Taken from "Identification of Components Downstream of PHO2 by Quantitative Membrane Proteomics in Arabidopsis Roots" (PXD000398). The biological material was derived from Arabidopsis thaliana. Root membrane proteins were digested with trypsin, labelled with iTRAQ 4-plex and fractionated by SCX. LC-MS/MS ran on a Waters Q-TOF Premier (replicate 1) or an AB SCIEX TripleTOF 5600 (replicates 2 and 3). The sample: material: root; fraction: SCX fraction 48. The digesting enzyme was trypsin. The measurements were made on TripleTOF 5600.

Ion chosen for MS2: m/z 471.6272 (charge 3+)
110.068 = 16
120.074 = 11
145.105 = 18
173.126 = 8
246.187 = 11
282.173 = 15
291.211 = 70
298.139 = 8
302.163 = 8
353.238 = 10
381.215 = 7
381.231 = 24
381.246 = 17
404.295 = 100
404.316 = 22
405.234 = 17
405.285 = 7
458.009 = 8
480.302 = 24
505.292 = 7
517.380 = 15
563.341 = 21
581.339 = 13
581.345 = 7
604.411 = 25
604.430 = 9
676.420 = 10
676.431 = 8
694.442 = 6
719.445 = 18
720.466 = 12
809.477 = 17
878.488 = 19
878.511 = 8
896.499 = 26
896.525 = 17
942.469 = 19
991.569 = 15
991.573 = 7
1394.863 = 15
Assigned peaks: 291.211 y1 +K[iTRAQ4plex], 404.295 y2 +L, 517.380 y3 +L, 604.411 y4 +S, 719.445 y5 +D, 381.231 b2 +[iTRAQ4plex]-VH, 480.302 b3 +V, 581.345 b4 +T, 694.442 b5 +L, 809.477 b6 +D, 405.234 b6 2+, 896.499 b7 +S, 505.292 b8 2+ +L, 563.341 b4-H2O, 282.173 b4-H2O 2+, 676.431 b5-H2O, 878.488 b7-H2O, 991.569 b8-H2O, 353.238 a2, 110.068 immonium H
Putative peptide: [iTRAQ4plex]-VHVTLDSLLK[iTRAQ4plex]
Confidence in the match: 99%
Mods: an iTRAQ 4-plex tag on the N-terminus and an iTRAQ 4-plex tag on K10 | Elemental formula: C59[13C]6H113N15[15N]2O17 | Precursor mass error: -3.2 ppm | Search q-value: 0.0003 | Observed mass: 1411.860 Da